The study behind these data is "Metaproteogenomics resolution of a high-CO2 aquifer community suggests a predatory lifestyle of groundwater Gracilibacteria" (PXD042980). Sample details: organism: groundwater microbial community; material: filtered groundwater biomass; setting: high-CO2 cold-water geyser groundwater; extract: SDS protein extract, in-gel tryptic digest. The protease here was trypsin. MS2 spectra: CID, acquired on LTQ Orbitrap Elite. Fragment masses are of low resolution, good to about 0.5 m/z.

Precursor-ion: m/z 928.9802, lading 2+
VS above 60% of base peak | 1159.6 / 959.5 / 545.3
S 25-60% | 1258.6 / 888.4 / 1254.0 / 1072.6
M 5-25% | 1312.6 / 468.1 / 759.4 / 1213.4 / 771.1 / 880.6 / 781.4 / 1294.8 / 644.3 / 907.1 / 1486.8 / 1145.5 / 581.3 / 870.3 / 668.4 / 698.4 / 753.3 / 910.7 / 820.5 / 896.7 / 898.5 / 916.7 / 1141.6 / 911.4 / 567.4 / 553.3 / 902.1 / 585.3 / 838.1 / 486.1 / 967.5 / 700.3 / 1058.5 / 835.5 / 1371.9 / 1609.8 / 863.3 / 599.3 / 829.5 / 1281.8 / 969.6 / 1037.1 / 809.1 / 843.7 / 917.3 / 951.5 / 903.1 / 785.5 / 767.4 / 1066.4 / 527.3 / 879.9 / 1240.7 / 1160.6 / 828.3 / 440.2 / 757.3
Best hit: EGAIDIVSIAEDVPAETK, almost certain, 99%
Molecular formula: C80H133N19O31; Theoretical neutral mass: 1855.9415 Da; Precursor error: +2.3 ppm; Explained intensity: 63%; Backbone bonds with an ion: 11 of 17; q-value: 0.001; Observed mass: 1855.946 Da
Assigned peaks: 1159.6 -> y11; 959.5 -> y9; 545.3 -> y5; 1258.6 -> y12; 888.4 -> y8; 1072.6 -> y10; 1312.6 -> b13; 468.1 -> b5-H2O; 759.4 -> y7; 880.6 -> b9-H2O; 1294.8 -> b13-H2O; 644.3 -> y6; 1486.8 -> y14; 581.3 -> b6-H2O; 698.4 -> b7; 898.5 -> b9; 1141.6 -> y11-H2O; 486.1 -> b5; 1609.8 -> b16; 599.3 -> b6; 969.6 -> b10; 951.5 -> b10-H2O; 785.5 -> b8; 767.4 -> b8-H2O; 527.3 -> y5-H2O; 1240.7 -> y12-H2O; 1160.6 -> y11 isotope; 757.3 -> a8